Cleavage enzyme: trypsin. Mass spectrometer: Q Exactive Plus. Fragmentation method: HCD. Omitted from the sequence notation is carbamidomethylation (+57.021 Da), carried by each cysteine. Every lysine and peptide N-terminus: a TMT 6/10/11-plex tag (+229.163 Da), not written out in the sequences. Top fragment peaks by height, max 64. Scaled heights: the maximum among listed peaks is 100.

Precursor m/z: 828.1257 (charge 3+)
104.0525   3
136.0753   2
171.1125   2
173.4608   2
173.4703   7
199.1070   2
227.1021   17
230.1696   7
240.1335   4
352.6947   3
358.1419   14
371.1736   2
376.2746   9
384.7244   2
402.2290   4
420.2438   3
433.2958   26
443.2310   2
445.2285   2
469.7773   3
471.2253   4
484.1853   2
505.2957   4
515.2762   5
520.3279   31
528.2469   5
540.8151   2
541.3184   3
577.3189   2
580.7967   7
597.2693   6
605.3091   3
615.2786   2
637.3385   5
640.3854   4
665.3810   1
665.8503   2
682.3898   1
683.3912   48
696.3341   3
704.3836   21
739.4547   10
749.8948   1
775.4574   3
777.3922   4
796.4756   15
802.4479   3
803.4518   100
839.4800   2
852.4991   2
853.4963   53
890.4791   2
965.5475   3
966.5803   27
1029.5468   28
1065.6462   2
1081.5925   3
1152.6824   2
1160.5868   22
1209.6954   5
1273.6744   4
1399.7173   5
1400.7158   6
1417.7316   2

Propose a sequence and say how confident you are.
DM[+15.9949]IVVPEMIGSVIGIYSGK (confident, 99%)

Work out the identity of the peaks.
803.4518 b5, 853.4963 y6, 683.3912 y4, 520.3279 y3, 1029.5468 b7, 966.5803 y7, 433.2958 y2, 1160.5868 b8, 704.3836 b4, 227.1021 int. PE, 796.4756 y5, 358.1419 int. PEM, 739.4547 b5-CH4SO, 376.2746 y1, 230.1696 cleaved tag, 1400.7158 b11-H2O iso1, 528.2469 int. PEMIG, 1399.7173 b11-H2O, 1209.6954 y10, 471.2253 int. PEMI, 640.3854 b4-CH4SO, 1273.6744 b9, 605.3091 b3, 104.0525 imm M, 775.4574 a5, 541.3184 b3-CH4SO, 965.5475 b7-CH4SO, 615.2786 int. PEMIGS, 1065.6462 y8, 199.1070 int. PE-CO, 136.0753 imm Y, 171.1125 int. IG, 577.3189 a3, 1417.7316 b11, 1152.6824 y9, 665.3810 y4-H2O

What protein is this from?
40S ribosomal protein s15-like protein (CTHT_0009120, G0S084, Chaetomium thermophilum), residues 90 to 108.

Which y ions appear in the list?
y1, y2, y3, y4, y5, y6, y7, y8, y9 and y10.

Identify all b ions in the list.
b3, b4, b5, b7, b8, b9 and b11.